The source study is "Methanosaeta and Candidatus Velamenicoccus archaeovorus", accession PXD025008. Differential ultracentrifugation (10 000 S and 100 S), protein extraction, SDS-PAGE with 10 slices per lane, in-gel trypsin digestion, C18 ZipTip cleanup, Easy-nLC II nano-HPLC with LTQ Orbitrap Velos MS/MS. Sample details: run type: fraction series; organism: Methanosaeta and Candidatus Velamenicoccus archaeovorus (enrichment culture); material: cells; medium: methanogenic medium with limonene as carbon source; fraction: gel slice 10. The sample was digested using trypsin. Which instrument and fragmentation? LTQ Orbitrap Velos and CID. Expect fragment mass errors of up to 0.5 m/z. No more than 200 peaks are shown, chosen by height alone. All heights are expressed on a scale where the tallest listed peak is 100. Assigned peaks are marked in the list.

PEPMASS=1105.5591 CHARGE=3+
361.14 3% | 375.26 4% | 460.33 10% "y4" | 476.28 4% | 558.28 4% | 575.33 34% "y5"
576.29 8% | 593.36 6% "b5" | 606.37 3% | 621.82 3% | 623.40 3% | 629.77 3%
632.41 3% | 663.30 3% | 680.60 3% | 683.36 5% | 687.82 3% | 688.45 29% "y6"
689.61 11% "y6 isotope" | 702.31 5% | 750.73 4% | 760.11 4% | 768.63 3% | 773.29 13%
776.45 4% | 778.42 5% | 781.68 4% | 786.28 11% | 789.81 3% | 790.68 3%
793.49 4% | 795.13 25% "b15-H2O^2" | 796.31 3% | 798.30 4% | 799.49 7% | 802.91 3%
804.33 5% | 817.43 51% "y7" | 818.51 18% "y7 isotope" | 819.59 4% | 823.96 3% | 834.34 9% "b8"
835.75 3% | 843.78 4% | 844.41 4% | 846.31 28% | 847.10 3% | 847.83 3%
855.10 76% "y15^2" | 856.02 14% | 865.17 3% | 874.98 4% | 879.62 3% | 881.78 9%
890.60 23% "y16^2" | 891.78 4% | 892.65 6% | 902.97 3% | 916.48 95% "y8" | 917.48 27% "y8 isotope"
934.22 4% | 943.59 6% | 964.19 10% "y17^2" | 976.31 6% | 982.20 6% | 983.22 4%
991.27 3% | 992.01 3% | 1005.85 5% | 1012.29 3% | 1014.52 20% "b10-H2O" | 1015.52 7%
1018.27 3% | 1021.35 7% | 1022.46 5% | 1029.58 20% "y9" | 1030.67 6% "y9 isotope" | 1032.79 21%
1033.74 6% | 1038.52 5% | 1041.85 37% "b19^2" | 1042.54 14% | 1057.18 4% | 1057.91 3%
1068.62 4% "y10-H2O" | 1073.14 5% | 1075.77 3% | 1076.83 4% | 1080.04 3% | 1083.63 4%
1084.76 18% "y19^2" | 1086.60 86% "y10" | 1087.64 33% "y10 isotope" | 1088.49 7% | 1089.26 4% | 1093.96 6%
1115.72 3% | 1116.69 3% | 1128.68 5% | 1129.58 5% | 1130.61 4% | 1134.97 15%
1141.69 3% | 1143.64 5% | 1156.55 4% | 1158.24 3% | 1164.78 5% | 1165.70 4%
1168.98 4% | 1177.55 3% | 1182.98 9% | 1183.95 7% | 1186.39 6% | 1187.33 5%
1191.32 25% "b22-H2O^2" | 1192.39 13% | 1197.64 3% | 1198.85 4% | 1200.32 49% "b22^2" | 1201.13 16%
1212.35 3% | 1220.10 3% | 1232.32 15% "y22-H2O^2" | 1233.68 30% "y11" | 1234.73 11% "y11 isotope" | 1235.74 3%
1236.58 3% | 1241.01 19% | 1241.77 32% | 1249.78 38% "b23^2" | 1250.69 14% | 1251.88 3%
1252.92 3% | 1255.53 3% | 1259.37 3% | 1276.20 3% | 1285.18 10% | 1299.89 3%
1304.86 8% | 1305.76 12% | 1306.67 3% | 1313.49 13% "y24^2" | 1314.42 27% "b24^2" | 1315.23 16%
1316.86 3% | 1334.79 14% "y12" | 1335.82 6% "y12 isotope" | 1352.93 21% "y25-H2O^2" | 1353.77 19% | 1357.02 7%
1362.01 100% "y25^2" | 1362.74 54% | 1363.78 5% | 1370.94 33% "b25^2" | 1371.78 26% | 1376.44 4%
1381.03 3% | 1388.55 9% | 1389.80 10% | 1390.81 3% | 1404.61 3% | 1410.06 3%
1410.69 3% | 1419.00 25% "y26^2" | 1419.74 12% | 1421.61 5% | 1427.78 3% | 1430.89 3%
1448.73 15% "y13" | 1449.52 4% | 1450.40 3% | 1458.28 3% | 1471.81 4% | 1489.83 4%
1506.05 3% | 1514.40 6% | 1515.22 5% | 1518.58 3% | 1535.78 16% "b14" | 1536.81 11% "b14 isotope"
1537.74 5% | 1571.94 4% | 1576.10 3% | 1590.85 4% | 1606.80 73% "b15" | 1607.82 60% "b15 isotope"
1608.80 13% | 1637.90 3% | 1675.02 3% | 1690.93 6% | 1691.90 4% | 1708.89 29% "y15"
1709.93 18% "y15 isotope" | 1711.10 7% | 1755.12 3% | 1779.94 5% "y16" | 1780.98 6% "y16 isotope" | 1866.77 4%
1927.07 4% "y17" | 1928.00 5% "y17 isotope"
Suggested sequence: TTYLNPGSPTDKIFAPYNTFGIVEIN(+0.98)GDLR
Assignment confidence: 95%
Elemental formula: C151H228N36O48; Calculated mass: 3313.6507 Da; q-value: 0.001; Measured neutral mass: 3313.655 Da; Order not shown by the fragments: T1-L4, G7-S8, P9-D11, K12-I13, P16-Y17, G27-R30